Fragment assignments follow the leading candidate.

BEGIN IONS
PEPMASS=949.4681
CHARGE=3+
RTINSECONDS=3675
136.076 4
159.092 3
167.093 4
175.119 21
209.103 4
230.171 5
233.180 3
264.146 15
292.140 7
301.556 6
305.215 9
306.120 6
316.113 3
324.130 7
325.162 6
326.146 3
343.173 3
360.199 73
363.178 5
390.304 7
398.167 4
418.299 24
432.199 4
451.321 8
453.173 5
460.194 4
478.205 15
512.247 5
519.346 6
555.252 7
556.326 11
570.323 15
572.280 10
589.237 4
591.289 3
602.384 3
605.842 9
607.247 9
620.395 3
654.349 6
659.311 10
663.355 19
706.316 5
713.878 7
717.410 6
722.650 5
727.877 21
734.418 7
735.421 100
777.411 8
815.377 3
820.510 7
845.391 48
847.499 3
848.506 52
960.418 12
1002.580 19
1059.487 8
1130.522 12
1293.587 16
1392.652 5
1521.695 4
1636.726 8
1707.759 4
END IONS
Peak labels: 136.076 [imm Y]; 159.092 [imm W]; 175.119 [y1]; 209.103 [int(HA)]; 292.140 [int(PGH)]; 305.215 [tag ion]; 316.113 [int(ADE)]; 324.130 [int(HAD)]; 343.173 [y3-17]; 360.199 [y3]; 363.178 [int(PGHA)]; 390.304 [a1]; 398.167 [int(PDGQ)]; 418.299 [b1]; 453.173 [int(HADE)]; 478.205 [int(PGHAD)]; 519.346 [b2]; 555.252 [y5-17]; 570.323 [b8^2]; 572.280 [y5]; 602.384 [b3-18]; 605.842 [b9^2]; 607.247 [int(PGHADE)]; 620.395 [b3]; 654.349 [b10-18^2]; 659.311 [y6]; 663.355 [b10^2]; 717.410 [b4-18]; 727.877 [b11^2]; 735.421 [b4]; 777.411 [b12^2]; 820.510 [a5]; 845.391 [y7]; 848.506 [b5]; 960.418 [y8]; 1002.580 [b7]; 1059.487 [y9]; 1130.522 [y10]; 1293.587 [y11]; 1392.652 [y12]; 1521.695 [y13]; 1636.726 [y14]; 1707.759 [y15]
ID: (tmtpro)-LTTDLPGHADEVYAVDWSPDGQR (99%)
Formula: C119[13C]7H189N31[15N]2O42
Precursor error: -0.7 ppm
Share of listed intensity explained: 84%
Bonds covered: 19 of 22
Taxon: Rattus norvegicus
Stretches of unproven order: P6-G7, P19-D20, G21-Q22

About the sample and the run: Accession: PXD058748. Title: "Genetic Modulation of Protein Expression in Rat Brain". Sample origin: Rattus norvegicus. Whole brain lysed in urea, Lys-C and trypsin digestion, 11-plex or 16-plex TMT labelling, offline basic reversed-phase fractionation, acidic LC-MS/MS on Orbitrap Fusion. Experimental condition: material: whole brain. enzyme=trypsin. Instrument: Orbitrap Fusion; fragmentation: HCD.